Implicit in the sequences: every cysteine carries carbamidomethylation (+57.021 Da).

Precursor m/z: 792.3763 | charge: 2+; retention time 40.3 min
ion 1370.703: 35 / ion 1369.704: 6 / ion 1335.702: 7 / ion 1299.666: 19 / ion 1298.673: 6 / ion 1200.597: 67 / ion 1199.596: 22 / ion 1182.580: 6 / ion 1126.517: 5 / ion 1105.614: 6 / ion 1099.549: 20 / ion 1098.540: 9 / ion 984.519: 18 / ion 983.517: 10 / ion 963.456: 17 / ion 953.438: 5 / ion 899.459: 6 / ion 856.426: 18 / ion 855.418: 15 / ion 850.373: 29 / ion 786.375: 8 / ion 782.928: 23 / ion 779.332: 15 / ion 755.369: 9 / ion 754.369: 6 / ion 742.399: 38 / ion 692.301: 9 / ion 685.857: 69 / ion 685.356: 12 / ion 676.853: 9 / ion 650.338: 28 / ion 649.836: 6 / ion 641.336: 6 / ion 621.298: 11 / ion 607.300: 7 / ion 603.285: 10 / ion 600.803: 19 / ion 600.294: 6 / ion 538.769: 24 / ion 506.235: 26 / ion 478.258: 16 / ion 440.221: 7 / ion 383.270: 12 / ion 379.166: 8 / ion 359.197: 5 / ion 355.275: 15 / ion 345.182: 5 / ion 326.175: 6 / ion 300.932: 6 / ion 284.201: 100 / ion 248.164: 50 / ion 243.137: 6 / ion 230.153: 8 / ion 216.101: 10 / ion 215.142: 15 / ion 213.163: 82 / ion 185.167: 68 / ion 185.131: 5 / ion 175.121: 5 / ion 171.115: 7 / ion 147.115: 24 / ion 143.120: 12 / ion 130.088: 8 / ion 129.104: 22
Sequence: EITNYIASGEPM[Oxidation]DK
Confidence: confident, 99%
Monoisotopic mass: 1582.7185 Da | Intensity explained: 20% | Source protein: dTTP/UTP pyrophosphatase (RAK27_06435, A0AAW9JXD6)
Interpreted peaks: 129.104 = y1-H2O+; 130.088 = y1-NH3+; 147.115 = y1+; 215.142 = a2+; 243.137 = b2+; 326.175 = b3-H2O+; 345.182 = y3-CH4SO+; 440.221 = b4-H2O+; 506.235 = y4+; 603.285 = b5-H2O+; 621.298 = b5+; 692.301 = y6+; 779.332 = y7+; 786.375 = y8-CH4SO+; 850.373 = y8+; 899.459 = y9-CH4SO+; 963.456 = y9+; 1126.517 = y10+
Probably mixed in: VLAVTDKTFETETK/2 at m/z 791.43, with 213.163 = b2+; 248.164 = y2+; 284.201 = b3+; 383.270 = b4+; 478.258 = y4+; 607.300 = y5+; 754.369 = y6+; 855.418 = y7+; 983.517 = y8+; 1098.540 = y9+; 1199.596 = y10+; 1298.673 = y11+; 1369.704 = y12+

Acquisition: Sample conditions: material: bacterial cells; medium: meat simulation medium; time: exponential growth phase. enzyme=trypsin. Spectra were recorded on Q Exactive HF-X using HCD fragmentation.